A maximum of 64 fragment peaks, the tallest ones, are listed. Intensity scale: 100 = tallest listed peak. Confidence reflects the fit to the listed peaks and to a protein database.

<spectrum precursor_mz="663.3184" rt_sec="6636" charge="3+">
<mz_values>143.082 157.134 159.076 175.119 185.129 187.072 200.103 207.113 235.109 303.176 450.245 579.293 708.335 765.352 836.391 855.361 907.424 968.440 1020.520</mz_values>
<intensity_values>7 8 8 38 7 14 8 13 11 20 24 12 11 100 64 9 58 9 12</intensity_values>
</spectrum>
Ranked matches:
1. FSESFAEGLIAAGEEFGAR (0.99)
Formula: C89H130N22O30
Precursor error: +0.5 ppm
Explained intensity: 100%
Cleavages seen: 11 of 18
From protein: Universal stress protein (NMQ05_14305, A0ACD4B3Q7)
Peak annotations: internal AA at 143.082 | internal IA-CO at 157.134 | internal EG-CO at 159.076 | y1 at 175.119 | internal IA at 185.129 | internal EG at 187.072 | internal AAG at 200.103 | a2 at 207.113 | b2 at 235.109 | y3 at 303.176 | y4 at 450.245 | y5 at 579.293 | y6 at 708.335 | y7 at 765.352 | y8 at 836.391 | b8 at 855.361 | y9 at 907.424 | b9 at 968.440 | y10 at 1020.520

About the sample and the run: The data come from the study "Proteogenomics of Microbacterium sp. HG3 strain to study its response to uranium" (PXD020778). Source species: Microbacterium sp. Sample conditions: strain: HG3. The digest was prepared with trypsin. Data acquired on Q Exactive HF.